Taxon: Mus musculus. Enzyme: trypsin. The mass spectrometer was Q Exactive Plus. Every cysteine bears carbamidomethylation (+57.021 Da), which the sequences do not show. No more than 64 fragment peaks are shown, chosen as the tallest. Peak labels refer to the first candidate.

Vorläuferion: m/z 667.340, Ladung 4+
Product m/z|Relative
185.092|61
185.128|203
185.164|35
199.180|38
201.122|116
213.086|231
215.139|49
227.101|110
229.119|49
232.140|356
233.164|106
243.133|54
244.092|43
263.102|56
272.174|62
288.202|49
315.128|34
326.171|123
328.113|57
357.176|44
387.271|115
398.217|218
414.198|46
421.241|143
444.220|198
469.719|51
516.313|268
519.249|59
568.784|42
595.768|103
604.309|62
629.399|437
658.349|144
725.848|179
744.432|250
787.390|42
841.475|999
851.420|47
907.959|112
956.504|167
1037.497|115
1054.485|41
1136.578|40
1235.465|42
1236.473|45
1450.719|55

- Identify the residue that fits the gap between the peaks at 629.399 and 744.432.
  Gap of 115.033 observed, consistent with residue mass 115.027 for aspartate (D).

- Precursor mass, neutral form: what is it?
  2665.331 Da, the result of (m/z minus 1.00728) times 4.

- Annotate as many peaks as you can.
  288.202 → y2 +LR
387.271 → y3 +V
516.313 → y4 +E
629.399 → y5 +I
744.432 → y6 +D
841.475 → y7 +P
421.241 → y7++
956.504 → y8 +D
398.217 → b3 +FIH
469.719 → b8++
1037.497 → b9 +V
519.249 → b9++
1136.578 → b10 +V
568.784 → b10++
604.309 → b11++ +A
725.848 → b14++ +AGD
233.164 → a2
185.092 → internal-DP-CO
201.122 → internal-DL-CO
213.086 → internal-DP
215.139 → internal-IE-CO
229.119 → internal-DL
243.133 → internal-IE
244.092 → internal-AGD
263.102 → internal-FD
315.128 → internal-AAGD
326.171 → internal-PDI
328.113 → internal-DPD
357.176 → internal-AGDL

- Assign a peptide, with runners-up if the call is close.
  FIHMSQGHVVAAGDLFDPDIEVLR
Est. probability: 0.99

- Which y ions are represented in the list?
  y2, y3, y4, y5, y6, y7 and y8.